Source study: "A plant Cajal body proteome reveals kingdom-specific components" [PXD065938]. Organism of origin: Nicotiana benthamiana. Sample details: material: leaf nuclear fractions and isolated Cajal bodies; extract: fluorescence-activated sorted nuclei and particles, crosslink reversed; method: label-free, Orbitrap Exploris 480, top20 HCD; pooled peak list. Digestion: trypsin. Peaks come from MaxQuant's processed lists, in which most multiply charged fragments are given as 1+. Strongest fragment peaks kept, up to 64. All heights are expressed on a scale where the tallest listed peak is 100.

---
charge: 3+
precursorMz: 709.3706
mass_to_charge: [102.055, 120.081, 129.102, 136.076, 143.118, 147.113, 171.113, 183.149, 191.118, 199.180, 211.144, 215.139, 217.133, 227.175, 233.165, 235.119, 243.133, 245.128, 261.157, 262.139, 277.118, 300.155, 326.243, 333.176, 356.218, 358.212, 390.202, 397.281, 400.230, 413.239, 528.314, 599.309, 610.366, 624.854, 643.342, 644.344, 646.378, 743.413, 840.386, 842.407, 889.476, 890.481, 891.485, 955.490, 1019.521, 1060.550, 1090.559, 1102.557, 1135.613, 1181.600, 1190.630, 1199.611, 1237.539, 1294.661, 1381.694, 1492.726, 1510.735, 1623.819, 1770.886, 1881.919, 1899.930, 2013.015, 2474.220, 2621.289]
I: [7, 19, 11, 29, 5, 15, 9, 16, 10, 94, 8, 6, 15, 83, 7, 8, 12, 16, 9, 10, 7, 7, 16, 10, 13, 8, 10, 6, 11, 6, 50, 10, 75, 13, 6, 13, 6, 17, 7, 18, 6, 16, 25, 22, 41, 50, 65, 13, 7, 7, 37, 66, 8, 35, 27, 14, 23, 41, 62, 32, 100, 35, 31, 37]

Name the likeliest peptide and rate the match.
#1 LLEFLESPHPTTDSLLADK, probability 99%

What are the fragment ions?
147.113 (y1), 262.139 (y2), 333.176 (y3), 646.378 (y6), 1060.550 (y10), 599.309 (y11^2), 1294.661 (y12), 1381.694 (y13), 1510.735 (y14), 1623.819 (y15), 1770.886 (y16), 1899.930 (y17), 2013.015 (y18), 227.175 (b2), 356.218 (b3), 129.102 (y1-H2O), 1492.726 (y14-H2O), 1881.919 (y17-H2O), 199.180 (a2), 215.139 (int LE-CO), 233.165 (int FL-CO), 235.119 (int PH), 243.133 (int LE), 261.157 (int FL), 277.118 (int EF), 300.155 (int PTT), 390.202 (int LEF), 413.239 (int LLAD), 102.055 (immonium E), 120.081 (immonium F)

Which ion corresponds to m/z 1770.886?
The identity of the m/z 1770.886 peak is y16: the last 16 residues (FLESPHPTTDSLLADK), charge 1+.

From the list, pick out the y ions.
y1, y2, y3, y6, y10, y11, y12, y13, y14, y15, y16, y17 and y18.

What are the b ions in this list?
b2 and b3.

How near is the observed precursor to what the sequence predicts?
Error -2.0 ppm vs. calculated m/z 709.3720.